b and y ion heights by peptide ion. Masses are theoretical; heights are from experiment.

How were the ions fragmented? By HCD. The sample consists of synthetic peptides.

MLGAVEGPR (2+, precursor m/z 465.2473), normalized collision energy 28
245.132 (int. 17) <b2+>
302.153 (int. 7) <b3+>
314.674 (int. 2) <y6++>
329.193 (int. 9) <y3+>
343.185 (int. 1) <y7++>
373.190 (int. 3) <b4+>
399.727 (int. 3) <y8++>
458.236 (int. 10) <y4+>
557.304 (int. 13) <y5+>
628.341 (int. 6) <y6+>
685.363 (int. 100) <y7+>
798.447 (int. 18) <y8+>

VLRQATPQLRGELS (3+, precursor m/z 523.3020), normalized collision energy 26
106.050 (int. 38) <y1+>
213.160 (int. 3) <b2+>
219.134 (int. 10) <y2+>
284.682 (int. 5) <b5++>
335.206 (int. 32) <b6++>
369.261 (int. 2) <b3+>
383.732 (int. 7) <b7++>
447.761 (int. 4) <b8++>
450.251 (int. 94) <y8++>
497.319 (int. 2) <b4+>
500.775 (int. 3) <y9++>
504.303 (int. 1) <b9++>
561.299 (int. 6) <y5+>
568.357 (int. 12) <b5+>
582.354 (int. 6) <b10++>
610.865 (int. 1) <b11++>
669.404 (int. 54) <b6+>
674.383 (int. 16) <y6+>
675.386 (int. 98) <b12++>
678.373 (int. 9) <y12++>
731.928 (int. 100) <b13++>
734.915 (int. 4) <y13++>
802.442 (int. 7) <y7+>
894.516 (int. 1) <b8+>
899.495 (int. 43) <y8+>

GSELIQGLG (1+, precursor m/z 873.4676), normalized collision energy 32
145.061 (int. 12) <b2+>
189.123 (int. 7) <y2+>
274.103 (int. 71) <b3+>
374.203 (int. 21) <y4+>
387.187 (int. 100) <b4+>
487.287 (int. 5) <y5+>
500.271 (int. 26) <b5+>
628.330 (int. 4) <b6+>
685.352 (int. 13) <b7+>
798.436 (int. 4) <b8+>

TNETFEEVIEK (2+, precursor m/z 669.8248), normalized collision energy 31
147.113 (int. 25) <y1+>
216.098 (int. 100) <b2+>
276.155 (int. 31) <y2+>
345.140 (int. 30) <b3+>
389.239 (int. 39) <y3+>
446.188 (int. 6) <b4+>
488.308 (int. 25) <y4+>
593.257 (int. 4) <b5+>
617.350 (int. 27) <y5+>
619.301 (int. 3) <y10++>
746.393 (int. 50) <y6+>
851.342 (int. 2) <b7+>
893.461 (int. 84) <y7+>
994.509 (int. 73) <y8+>
1123.552 (int. 45) <y9+>
1237.595 (int. 4) <y10+>

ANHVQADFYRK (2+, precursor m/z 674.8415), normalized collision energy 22
147.113 (int. 3) <y1+>
186.087 (int. 3) <b2+>
303.214 (int. 9) <y2+>
323.146 (int. 47) <b3+>
422.215 (int. 52) <b4+>
466.277 (int. 3) <y3+>
513.772 (int. 3) <y8++>
550.273 (int. 16) <b5+>
582.301 (int. 100) <y9++>
601.789 (int. 26) <b10++>
613.346 (int. 36) <y4+>
621.310 (int. 12) <b6+>
639.323 (int. 11) <y10++>
728.373 (int. 14) <y5+>
736.337 (int. 31) <b7+>
799.410 (int. 22) <y6+>
883.406 (int. 3) <b8+>
927.468 (int. 66) <y7+>
1026.537 (int. 29) <y8+>
1046.469 (int. 3) <b9+>
1163.596 (int. 3) <y9+>

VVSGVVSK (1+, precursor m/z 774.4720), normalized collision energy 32
147.113 (int. 8) <y1+>
199.144 (int. 12) <b2+>
234.145 (int. 25) <y2+>
333.213 (int. 53) <y3+>
343.198 (int. 90) <b4+>
432.282 (int. 8) <y4+>
442.266 (int. 100) <b5+>
489.303 (int. 16) <y5+>
541.334 (int. 23) <b6+>
576.335 (int. 63) <y6+>
675.404 (int. 7) <y7+>

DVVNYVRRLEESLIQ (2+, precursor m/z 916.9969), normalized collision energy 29
622.841 (int. 17) <b10++>
687.362 (int. 33) <b11++>
787.420 (int. 17) <b13++>
843.962 (int. 67) <b14++>
859.483 (int. 100) <y14++>

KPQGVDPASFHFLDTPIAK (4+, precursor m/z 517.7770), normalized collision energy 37
147.113 (int. 38) <y1+>
214.647 (int. 3) <y4++>
218.150 (int. 43) <y2+>
226.155 (int. 32) <b2+>
313.169 (int. 3) <b6++>
331.234 (int. 5) <y3+>
354.214 (int. 19) <b3+>
361.695 (int. 2) <b7++>
411.235 (int. 30) <b4+>
428.287 (int. 32) <y4+>
481.926 (int. 6) <y13+++>
510.303 (int. 34) <b5+>
521.290 (int. 21) <y9++>
529.334 (int. 20) <y5+>
594.824 (int. 3) <y10++>
625.330 (int. 100) <b6+>
638.340 (int. 12) <y11++>
644.361 (int. 19) <y6+>
673.859 (int. 17) <y12++>
722.383 (int. 21) <b7+>
757.445 (int. 22) <y7+>
904.514 (int. 29) <y8+>
1041.573 (int. 7) <y9+>

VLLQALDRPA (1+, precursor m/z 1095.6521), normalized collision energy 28
187.108 (int. 2) <y2+>
213.160 (int. 2) <b2+>
326.244 (int. 2) <b3+>
343.209 (int. 100) <y3+>
454.302 (int. 5) <b4+>
525.340 (int. 11) <b5+>
571.320 (int. 3) <y5+>
638.424 (int. 6) <b6+>
642.357 (int. 2) <y6+>
753.451 (int. 3) <b7+>
909.552 (int. 49) <b8+>

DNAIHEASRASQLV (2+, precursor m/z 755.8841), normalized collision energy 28
118.086 (int. 2) <y1+>
230.077 (int. 36) <b2+>
231.170 (int. 8) <y2+>
301.114 (int. 96) <b3+>
359.229 (int. 3) <y3+>
414.198 (int. 16) <b4+>
446.261 (int. 2) <y4+>
533.257 (int. 5) <b10++>
549.289 (int. 98) <y10++>
551.257 (int. 28) <b5+>
576.773 (int. 8) <b11++>
605.831 (int. 18) <y11++>
640.803 (int. 71) <b12++>
673.399 (int. 5) <y6+>
680.300 (int. 21) <b6+>
697.345 (int. 95) <b13++>
698.371 (int. 30) <y13++>
751.337 (int. 8) <b7+>
760.431 (int. 18) <y7+>
831.468 (int. 43) <y8+>
838.369 (int. 3) <b8+>
960.511 (int. 61) <y9+>
994.470 (int. 4) <b9+>
1065.507 (int. 5) <b10+>
1097.570 (int. 100) <y10+>
1152.539 (int. 5) <b11+>
1210.654 (int. 9) <y11+>
1280.598 (int. 5) <b12+>

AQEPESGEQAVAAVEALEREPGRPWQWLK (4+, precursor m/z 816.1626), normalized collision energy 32
147.113 (int. 7) <y1+>
200.103 (int. 100) <b2+>
260.197 (int. 2) <y2+>
329.146 (int. 38) <b3+>
446.276 (int. 2) <y3+>
555.241 (int. 1) <b5+>
584.325 (int. 6) <y9++>
632.336 (int. 1) <y15+++>
699.294 (int. 5) <b7+>
712.716 (int. 7) <y18+++>
726.897 (int. 3) <y11++>
745.739 (int. 4) <y19+++>
769.418 (int. 7) <y20+++>
812.104 (int. 7) <y21+++>
857.467 (int. 2) <y6+>
874.126 (int. 7) <y23+++>
883.478 (int. 7) <y14++>
903.137 (int. 16) <y24+++>
946.151 (int. 6) <y25+++>
948.000 (int. 7) <y15++>
978.502 (int. 89) <y26+++>
997.534 (int. 9) <y16++>
1021.516 (int. 2) <y27+++>
1033.052 (int. 15) <y17++>
1068.571 (int. 37) <y18++>
1118.105 (int. 26) <y19++>
1153.624 (int. 26) <y20++>
1167.642 (int. 2) <y9+>
1217.653 (int. 17) <y21++>
1282.174 (int. 6) <y22++>
1310.685 (int. 7) <y23++>
1354.201 (int. 21) <y24++>
1418.722 (int. 4) <y25++>

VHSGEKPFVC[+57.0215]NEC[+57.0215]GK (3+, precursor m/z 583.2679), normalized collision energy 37
147.113 (int. 21) <y1+>
204.134 (int. 20) <y2+>
237.135 (int. 100) <b2+>
324.167 (int. 10) <b3+>
364.165 (int. 36) <y3+>
493.208 (int. 14) <y4+>
510.231 (int. 7) <b5+>
555.739 (int. 11) <y9++>
607.250 (int. 25) <y5+>
619.786 (int. 10) <y10++>
638.326 (int. 6) <b6+>
712.818 (int. 4) <y12++>
756.334 (int. 17) <y13++>
767.281 (int. 69) <y6+>
866.349 (int. 37) <y7+>
1013.418 (int. 23) <y8+>
1110.471 (int. 78) <y9+>